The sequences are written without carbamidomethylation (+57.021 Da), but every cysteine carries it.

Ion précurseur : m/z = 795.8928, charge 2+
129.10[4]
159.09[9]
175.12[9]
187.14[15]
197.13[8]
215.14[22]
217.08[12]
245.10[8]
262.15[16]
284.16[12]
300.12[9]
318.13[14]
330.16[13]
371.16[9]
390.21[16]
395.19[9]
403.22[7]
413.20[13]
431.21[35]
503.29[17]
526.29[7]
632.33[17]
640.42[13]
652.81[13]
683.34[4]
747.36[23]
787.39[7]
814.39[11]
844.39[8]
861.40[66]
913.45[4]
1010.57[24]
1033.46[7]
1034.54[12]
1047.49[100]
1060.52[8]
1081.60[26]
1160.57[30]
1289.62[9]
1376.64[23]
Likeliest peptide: ITSELWNDELQSR
Probability: 0.99
PTMs: none; Chemical formula: C68H107N19O25; Monoisotopic mass: 1589.7686 Da; Share of listed intensity explained: 76%; Backbone bonds with an ion: 11 of 12; Protein match: Breast cancer metastasis-suppressor 1-like protein (BRMS1L, Q5PSV4); Residues the ladder does not order: I1-T2
Interpreted peaks:
175.12: y1
262.15: y2
390.21: y3
503.29: y4
632.33: y5
747.36: y6
861.40: y7
1047.49: y8
1160.57: y9
1289.62: y10
1376.64: y11
215.14: b2
431.21: b4
844.39: y7-17
197.13: b2-18
284.16: b3-18
413.20: b4-18
526.29: b5-18
187.14: a2
403.22: a4
217.08: int(SE)
300.12: int(TSE-18)
318.13: int(TSE)
330.16: int(SEL)
159.09: imm W

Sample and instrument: The sample analysed here came from Homo sapiens. Dissociation method: HCD.